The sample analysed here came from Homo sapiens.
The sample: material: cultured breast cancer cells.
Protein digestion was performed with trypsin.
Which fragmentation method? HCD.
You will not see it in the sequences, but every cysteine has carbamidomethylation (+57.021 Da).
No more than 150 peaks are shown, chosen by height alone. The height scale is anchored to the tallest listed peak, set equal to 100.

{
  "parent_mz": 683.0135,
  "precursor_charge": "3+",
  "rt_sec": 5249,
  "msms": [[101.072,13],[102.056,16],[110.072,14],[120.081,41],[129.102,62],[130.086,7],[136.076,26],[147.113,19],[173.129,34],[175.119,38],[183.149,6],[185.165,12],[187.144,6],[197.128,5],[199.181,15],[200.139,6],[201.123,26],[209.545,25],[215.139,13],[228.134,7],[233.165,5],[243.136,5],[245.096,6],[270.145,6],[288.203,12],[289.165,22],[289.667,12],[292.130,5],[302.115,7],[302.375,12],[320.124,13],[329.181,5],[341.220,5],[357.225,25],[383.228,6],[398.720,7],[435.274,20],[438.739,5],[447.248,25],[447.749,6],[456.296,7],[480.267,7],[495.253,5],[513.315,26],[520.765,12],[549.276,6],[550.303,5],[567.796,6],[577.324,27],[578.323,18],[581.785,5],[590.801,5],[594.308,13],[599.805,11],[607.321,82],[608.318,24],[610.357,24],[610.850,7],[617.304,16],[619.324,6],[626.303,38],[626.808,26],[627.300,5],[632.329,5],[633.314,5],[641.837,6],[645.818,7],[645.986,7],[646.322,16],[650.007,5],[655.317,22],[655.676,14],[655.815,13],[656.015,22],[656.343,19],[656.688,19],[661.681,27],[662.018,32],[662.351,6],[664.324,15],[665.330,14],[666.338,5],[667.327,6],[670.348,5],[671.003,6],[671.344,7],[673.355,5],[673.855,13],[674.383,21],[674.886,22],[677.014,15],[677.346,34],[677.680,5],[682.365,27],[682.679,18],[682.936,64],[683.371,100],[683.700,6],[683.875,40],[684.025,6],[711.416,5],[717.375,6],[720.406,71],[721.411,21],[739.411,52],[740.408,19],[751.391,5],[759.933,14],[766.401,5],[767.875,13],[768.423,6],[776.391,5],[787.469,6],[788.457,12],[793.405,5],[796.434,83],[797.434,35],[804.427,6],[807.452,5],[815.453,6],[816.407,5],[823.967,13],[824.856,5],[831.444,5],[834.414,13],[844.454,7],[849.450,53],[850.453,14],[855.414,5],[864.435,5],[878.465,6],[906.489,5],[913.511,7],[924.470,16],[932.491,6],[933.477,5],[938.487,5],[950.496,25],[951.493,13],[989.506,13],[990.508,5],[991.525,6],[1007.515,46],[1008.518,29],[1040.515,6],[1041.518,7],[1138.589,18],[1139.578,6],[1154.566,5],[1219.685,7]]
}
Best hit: SLRVGPEGPM[Oxidation]GTELGDFLR, firm
Molecular formula: C88H143N25O29S | Monoisotopic mass: 2046.0204 Da | Matched intensity: 52% | Source protein: Non-receptor tyrosine-protein kinase TNK1 (TNK1, Q13470) | Species: Homo sapiens | Order not shown by the fragments: S1-L2, P6-E7
Interpreted peaks:
796.434  b8
607.321  y5
720.406  y6
849.450  y7
739.411  b7
1007.515  y9
120.081  immonium F
626.303  y11^2+
175.119  y1
797.434  b8 isotope
173.129  a2
677.346  p-17^3+
662.018  p-64^3+ isotope
1008.518  y9 isotope
661.681  p-64^3+
626.808  y11^2+ isotope
513.315  b5
201.123  b2
447.248  b9^2+
357.225  b3
950.496  y8
655.317  b13-18^2+
721.411  y6 isotope
435.274  y3
102.056  immonium E
617.304  y11-18^2+
677.014  p-18^3+
664.324  b13^2+
850.453  y7 isotope
594.308  y11-64^2+
989.506  y9-18
767.875  y14^2+
215.139  internal EL-28
951.493  y8 isotope
655.815  b13-18^2+ isotope
320.124  internal GDF
288.203  y2
520.765  b10^2+
599.805  b12^2+
398.720  b8^2+
456.296  b4
645.818  y12-18^2+
1041.518  b10 isotope
302.115  internal GPM[Oxidation]
245.096  internal PM[Oxidation]
447.749  b9^2+ isotope
549.276  b11^2+
932.491  y8-18
1040.515  b10
662.351  p-64^3+ 2nd isotope
990.508  y9-18 isotope
711.416  a7
677.680  p-17^3+ isotope
590.801  b12-18^2+
550.303  y4
438.739  b9-17^2+
933.477  y8-17
1154.566  y10
831.444  y7-18
495.253  y9-18^2+
243.136  internal EL